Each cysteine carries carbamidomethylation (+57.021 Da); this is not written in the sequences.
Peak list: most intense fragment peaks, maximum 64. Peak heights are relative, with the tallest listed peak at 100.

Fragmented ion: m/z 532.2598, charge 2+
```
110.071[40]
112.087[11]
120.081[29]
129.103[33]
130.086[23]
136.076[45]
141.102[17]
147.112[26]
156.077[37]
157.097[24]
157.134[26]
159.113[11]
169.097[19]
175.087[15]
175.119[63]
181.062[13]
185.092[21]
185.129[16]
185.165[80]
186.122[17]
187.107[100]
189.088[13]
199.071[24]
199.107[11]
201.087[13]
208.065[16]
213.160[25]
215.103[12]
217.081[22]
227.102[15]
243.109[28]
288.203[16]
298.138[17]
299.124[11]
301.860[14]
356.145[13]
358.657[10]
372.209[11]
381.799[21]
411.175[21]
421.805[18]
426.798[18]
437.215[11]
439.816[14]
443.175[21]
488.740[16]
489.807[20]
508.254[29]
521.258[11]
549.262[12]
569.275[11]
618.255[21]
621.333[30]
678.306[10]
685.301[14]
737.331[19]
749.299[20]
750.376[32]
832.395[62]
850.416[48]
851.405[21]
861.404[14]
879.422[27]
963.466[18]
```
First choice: SPEELAVM[Dioxidation]R (prob. 0.90)
Mods: dioxidation on M8; Calculated mass: 1062.5016 Da; Precursor mass error: +3.3 ppm; Share of listed intensity explained: 20%; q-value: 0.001; Order not fixed by the main ion series: V7-M8
Assignments:
* 175.119 = y1
* 437.215 = y3
* 508.254 = y4
* 621.333 = y5
* 750.376 = y6
* 879.422 = y7
* 488.740 = y8++
* 185.092 = b2
* 443.175 = b4
* 861.404 = y7-H2O
* 157.097 = a2
* 112.087 = imm. R-NH3

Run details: Digestion: trypsin. The mass spectrometer used was Q Exactive, with HCD as the fragmentation method.